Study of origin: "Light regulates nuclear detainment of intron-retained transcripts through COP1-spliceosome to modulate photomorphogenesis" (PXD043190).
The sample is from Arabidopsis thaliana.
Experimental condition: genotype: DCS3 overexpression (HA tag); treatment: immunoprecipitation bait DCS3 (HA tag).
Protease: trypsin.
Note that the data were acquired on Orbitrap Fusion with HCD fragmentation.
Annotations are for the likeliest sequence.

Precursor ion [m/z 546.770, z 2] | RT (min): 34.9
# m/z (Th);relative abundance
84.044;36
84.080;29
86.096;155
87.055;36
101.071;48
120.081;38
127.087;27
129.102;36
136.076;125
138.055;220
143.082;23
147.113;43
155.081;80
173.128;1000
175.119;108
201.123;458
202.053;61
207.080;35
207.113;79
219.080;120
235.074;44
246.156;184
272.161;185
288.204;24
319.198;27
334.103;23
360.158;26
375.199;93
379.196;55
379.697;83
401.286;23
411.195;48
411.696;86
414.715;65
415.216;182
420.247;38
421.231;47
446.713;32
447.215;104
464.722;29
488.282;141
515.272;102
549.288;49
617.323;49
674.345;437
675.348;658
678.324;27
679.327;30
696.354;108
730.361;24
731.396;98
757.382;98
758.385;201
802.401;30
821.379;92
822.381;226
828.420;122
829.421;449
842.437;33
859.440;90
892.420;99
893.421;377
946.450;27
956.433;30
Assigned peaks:
* 175.119 = y1 +R
* 246.156 = y2 +A
* 375.199 = y3 +E
* 488.282 = y4 +L
* 617.323 = y5 +E
* 674.345 = y6 +G
* 821.379 = y7 +M(ox)
* 411.195 = y7 2+
* 892.420 = y8 +A
* 446.713 = y8 2+
* 201.123 = b2 +SL
* 272.161 = b3 +A
* 757.382 = y7-CH4SO
* 379.196 = y7-CH4SO 2+
* 828.420 = y8-CH4SO
* 414.715 = y8-CH4SO 2+
* 173.128 = a2
* 84.044 = immonium E-H2O
* 86.096 = immonium L/I
Proposed sequence: SLAM(ox)GELEAR [high]
Mods: oxidation on M4; Calculated mass: 1091.5281 Da; Matched intensity: 45%; Bond coverage: 8 of 9; Neutral mass: 1091.525 Da; Residues whose order the peaks leave open: S1-L2
Apparently also in the isolation window: M(ox)SYFETATK (2+), giving y1 147.113, b2 235.074, y3 319.198, y4 420.247, y5 549.288, y6 696.354, y8 946.450